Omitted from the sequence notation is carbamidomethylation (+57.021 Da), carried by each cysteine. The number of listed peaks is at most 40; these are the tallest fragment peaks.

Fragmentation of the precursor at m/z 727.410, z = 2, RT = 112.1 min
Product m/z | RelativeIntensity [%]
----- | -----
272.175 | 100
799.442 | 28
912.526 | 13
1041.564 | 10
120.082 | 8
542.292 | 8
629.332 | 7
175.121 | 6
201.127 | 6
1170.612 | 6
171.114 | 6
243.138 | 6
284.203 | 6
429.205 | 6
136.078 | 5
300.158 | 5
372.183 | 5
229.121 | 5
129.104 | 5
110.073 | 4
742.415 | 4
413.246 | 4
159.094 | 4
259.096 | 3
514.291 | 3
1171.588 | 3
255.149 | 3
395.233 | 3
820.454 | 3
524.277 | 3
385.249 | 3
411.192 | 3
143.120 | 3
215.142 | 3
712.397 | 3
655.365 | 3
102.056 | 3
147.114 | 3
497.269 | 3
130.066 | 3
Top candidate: LGLEELGIELDPR [near certain]
Modifications: none
Formula: C64H108N16O22
Calculated mass: 1452.7824 Da
Bonds covered: 9 of 12
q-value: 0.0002
From protein: Dihydrolipoyl dehydrogenase, mitochondrial (DLD, P09622)
Organism: Homo sapiens
Precursor neutral mass: 1452.805 Da
Peptide ends: one end was not made by the enzyme
Residues the ladder does not order: L1-G2, E9-D11
Peaks accounted for:
y1: 175.121
y2: 272.175
y5: 629.332
y6: 742.415
y7: 799.442
y8: 912.526
y9: 1041.564
y10: 1170.612
b2: 171.114
b3: 284.203
b4: 413.246
b5: 542.292
b6: 655.365
b7: 712.397
y2-NH3: 255.149
b4-H2O: 395.233
b5-H2O: 524.277
a2: 143.120
a4: 385.249
a5: 514.291
int(LD-CO): 201.127
int(LE-CO): 215.142
int(LD): 229.121
int(LE): 243.138
int(EE): 259.096
int(GLE): 300.158
int(LEE): 372.183
int(GLEE): 429.205
immonium E: 102.056

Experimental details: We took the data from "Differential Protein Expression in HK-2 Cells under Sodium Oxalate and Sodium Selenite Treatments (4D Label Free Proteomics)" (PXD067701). The sample analysed here came from Homo sapiens. The sample: strain: HK-2; material: cells. Digestion of the proteins employed trypsin. Instrument used: Q Exactive. Fragmentation used: HCD.